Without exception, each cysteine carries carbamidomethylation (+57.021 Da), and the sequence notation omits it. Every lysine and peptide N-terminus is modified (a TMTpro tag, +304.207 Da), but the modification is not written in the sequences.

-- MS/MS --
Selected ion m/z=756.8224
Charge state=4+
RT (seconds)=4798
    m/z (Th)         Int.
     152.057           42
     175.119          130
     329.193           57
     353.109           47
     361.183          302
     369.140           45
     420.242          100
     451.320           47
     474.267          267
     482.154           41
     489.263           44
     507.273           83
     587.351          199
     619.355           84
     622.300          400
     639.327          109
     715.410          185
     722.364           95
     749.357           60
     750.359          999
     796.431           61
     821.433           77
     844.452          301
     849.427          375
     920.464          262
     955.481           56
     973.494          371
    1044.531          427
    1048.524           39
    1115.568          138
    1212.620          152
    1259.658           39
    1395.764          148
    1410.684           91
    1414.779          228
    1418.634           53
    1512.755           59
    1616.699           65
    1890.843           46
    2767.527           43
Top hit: DSDQVAQS[Phospho]DGEES[Phospho]PAAEEQLLGER, 0.99
Molecular formula: C110[13C]7H189N31[15N]2O56P2 | Bonds covered: 17 of 23 | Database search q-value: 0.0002 | Protein: Protein transport protein Sec31A (Sec31a, Q3UPL0) | Species: Mus musculus | Observed mass: 3023.260 Da | Order not fixed by the main ion series: S8-S13, G22-E23
Peak annotations: y1 (175.12) | y3 (361.18) | b1 (420.24) | y4 (474.27) | b2-18 (489.26) | b2 (507.27) | y5 (587.35) | b3 (622.30) | y6 (715.41) | a4 (722.36) | b4 (750.36) | a5 (821.43) | y7 (844.45) | b5 (849.43) | b6 (920.46) | y8-18 (955.48) | y8 (973.49) | y9 (1044.53) | b7 (1048.52) | y10 (1115.57) | y11 (1212.62) | y13-98 (1410.68) | b11-98 (1418.63)

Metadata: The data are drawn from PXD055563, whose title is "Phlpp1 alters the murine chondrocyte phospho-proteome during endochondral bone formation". The sample under study is from Mus musculus. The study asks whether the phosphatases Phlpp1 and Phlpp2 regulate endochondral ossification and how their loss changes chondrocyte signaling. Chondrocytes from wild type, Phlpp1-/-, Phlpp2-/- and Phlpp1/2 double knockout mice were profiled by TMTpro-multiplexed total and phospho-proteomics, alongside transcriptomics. Sample conditions: material: chondrocytes; extract: phosphopeptide enriched (Fe-NTA); fraction: 06. Enzyme used for proteolysis: trypsin. Instrument used: Orbitrap Fusion Lumos.